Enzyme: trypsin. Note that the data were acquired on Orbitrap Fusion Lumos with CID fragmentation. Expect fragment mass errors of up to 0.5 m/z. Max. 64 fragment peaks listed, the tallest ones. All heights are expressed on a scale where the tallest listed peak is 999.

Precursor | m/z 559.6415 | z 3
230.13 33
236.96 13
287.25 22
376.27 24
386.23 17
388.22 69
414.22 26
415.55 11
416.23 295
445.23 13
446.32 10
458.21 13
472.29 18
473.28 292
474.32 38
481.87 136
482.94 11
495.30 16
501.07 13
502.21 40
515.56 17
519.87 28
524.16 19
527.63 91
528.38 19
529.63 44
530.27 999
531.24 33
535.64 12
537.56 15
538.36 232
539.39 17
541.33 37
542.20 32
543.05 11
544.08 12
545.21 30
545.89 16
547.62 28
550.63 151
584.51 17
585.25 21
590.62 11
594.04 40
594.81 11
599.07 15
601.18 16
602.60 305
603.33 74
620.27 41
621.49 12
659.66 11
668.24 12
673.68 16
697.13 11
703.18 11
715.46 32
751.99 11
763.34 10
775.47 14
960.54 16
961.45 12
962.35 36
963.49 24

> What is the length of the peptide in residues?
11 residues long.

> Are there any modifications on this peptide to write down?
Yes, specifically a TMT 6/10/11-plex tag on the N-terminus, oxidation on M4 and a TMT 6/10/11-plex tag on K11.

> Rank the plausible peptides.
- (+229.16)-GVSM(+15.99)PNMLEPK(+229.16) (prob. 99%)

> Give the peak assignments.
b1 (287.25), y1 (376.27), b6^2 (416.23), y2 or b3 (473.28), b7^2 (481.87), b8^2 (538.36), y3-17 (585.25), y8^2 or b9^2 (602.60), b4 (620.27), y4 (715.46), b7 (962.35), b7+i (963.49)

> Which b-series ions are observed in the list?
b1, b4, b6, b7 and b8.